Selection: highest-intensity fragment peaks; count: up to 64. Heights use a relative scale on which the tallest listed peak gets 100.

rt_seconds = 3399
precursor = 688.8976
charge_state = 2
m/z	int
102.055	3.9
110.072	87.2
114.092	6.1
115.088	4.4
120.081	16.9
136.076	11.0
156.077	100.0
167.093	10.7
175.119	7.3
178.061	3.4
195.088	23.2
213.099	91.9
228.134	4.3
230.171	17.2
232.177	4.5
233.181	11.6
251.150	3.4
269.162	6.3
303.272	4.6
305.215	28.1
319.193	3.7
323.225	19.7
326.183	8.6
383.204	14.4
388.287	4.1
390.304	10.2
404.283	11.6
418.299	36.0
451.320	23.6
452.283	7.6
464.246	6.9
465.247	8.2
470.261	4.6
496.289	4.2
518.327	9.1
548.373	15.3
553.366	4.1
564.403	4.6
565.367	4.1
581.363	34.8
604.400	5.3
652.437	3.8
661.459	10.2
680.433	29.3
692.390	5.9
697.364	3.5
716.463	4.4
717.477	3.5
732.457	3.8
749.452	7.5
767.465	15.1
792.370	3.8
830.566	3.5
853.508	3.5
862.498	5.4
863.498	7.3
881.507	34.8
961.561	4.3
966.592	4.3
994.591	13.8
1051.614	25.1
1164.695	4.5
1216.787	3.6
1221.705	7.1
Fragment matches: [(156.077, "y1 +H"), (213.099, "y2 +G"), (326.183, "y3 +I"), (383.204, "y4 +G"), (496.289, "y5 +L"), (697.364, "y7 +SN"), (418.299, "b1 +(+304.21)-L"), (581.363, "b2 +Y"), (680.433, "b3 +V"), (767.465, "b4 +S"), (881.507, "b5 +N"), (994.591, "b6 +L"), (1051.614, "b7 +G"), (1164.695, "b8 +I"), (195.088, "y2-H2O"), (749.452, "b4-H2O"), (863.498, "b5-H2O"), (390.304, "a1"), (553.366, "a2"), (652.437, "a3"), (853.508, "a5"), (966.592, "a6"), (228.134, "internal NL"), (110.072, "H immonium"), (136.076, "Y immonium"), (305.215, "tag ion")]
Putative peptide: (+304.21)-LYVSNLGIGH
Est. probability: 0.99
Molecular formula: C57[13C]7H102N14[15N]2O17 | Calculated monoisotopic mass: 1375.7784 Da | Precursor mass error: +1.6 ppm | Share of listed intensity explained: 68% | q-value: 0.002 | Protein: Amidophosphoribosyltransferase (PPAT, Q06203) | Taxon: Homo sapiens | Neutral mass: 1375.781 Da | Residues whose order the peaks leave open: none

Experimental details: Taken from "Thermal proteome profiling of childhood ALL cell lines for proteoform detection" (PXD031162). Species: Homo sapiens. The sample: material: cells; health: childhood B cell precursor acute lymphoblastic leukemia; extract: soluble protein after heat treatment; fraction: 55. Proteins were cut into peptides with trypsin. The instrument was Q Exactive HF, and the fragmentation method was HCD.